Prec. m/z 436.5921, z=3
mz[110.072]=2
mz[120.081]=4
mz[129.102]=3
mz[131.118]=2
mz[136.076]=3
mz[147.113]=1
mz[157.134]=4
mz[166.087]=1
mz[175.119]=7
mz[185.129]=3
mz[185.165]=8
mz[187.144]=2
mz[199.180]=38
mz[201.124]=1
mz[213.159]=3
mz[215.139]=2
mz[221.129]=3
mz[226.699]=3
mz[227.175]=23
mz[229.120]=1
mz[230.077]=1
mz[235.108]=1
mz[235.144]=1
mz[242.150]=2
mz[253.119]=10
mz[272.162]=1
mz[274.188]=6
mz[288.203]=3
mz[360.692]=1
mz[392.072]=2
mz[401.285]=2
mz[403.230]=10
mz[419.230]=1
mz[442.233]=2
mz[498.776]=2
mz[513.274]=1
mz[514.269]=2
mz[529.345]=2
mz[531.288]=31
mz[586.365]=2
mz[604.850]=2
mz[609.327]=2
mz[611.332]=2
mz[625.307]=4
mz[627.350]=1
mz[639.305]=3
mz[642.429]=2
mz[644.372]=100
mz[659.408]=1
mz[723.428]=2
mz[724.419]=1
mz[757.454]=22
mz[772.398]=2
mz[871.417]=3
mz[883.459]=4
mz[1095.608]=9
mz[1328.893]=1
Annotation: y1 +R 175.119 | y2 +L 288.203 | y5 +QAV 586.365 | y6 +H 723.428 | y7 +C[+57.0215] 883.459 | y7++ 442.233 | y8++ +I 498.776 | y9 +V 1095.608 | y10++ +L 604.850 | b2 +VL 213.159 | a2 185.165 | H immonium 110.072
Peptide call: VLVIC[+57.0215]HQAVLR
Estimated probability: 0.90
Calculated monoisotopic mass: 1306.7544 Da
Explained intensity: 13%
Bond coverage: 8 of 10
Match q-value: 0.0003
Protein: 6-phosphofructo-2-kinase/fructose-2,6-bisphosphatase 3 (PFKFB3, Q16875)
Residues: 383-393
Taxon: Homo sapiens
Termini: one end was not made by the enzyme
Residues whose order the peaks leave open: Q7-V9

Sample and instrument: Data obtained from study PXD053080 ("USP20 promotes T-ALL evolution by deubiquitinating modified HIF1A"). organism=Homo sapiens. Experimental condition: material: cell lysate immunoprecipitate; genotype: USP20-Flag overexpression; treatment: anti-Flag (USP20-Flag) pull-down. The enzyme used for digestion was trypsin. Instrument = Orbitrap Exploris 480. Peaks come from MaxQuant's processed lists, in which most multiply charged fragments are given as 1+.